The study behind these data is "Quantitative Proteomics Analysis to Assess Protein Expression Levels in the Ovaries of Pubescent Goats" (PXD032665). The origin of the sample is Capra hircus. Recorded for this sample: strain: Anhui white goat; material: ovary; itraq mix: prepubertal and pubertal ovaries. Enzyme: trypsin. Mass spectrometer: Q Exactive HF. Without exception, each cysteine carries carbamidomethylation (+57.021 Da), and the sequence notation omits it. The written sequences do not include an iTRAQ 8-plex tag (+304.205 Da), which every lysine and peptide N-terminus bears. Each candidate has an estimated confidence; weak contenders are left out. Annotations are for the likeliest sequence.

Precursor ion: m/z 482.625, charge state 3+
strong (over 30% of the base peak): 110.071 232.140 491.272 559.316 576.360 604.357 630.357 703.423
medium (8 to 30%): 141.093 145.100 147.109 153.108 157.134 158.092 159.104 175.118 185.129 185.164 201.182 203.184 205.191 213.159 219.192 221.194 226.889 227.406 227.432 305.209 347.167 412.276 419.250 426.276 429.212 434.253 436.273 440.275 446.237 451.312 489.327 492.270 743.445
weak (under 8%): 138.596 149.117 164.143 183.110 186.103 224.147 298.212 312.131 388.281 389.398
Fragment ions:
ion	m/z
y1+ +R	175.118
y2+ +G	232.140
y3+ +D	347.167
y4+ +V	446.237
y5+ +L	559.316
y6+ +A	630.357
y7+ +I	743.445
b1+ +E	434.253
b2+ +G	491.272
b3+ +I	604.357
b4+ +V	703.423
y1-NH3+	158.092
y4-NH3+	429.212
a3+	576.360
int. IA-CO	157.134
int. IA	185.129
int. IV-CO	185.164
int. IV	213.159
int. IAL	298.212
tag ion	305.209
Assignment: EGIVIALVDGR (prob. 0.99)
Calculated mass: 1444.8556 Da
Share of listed intensity explained: 61%
Bonds covered: 10 of 10
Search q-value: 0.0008
Stretches of unproven order: none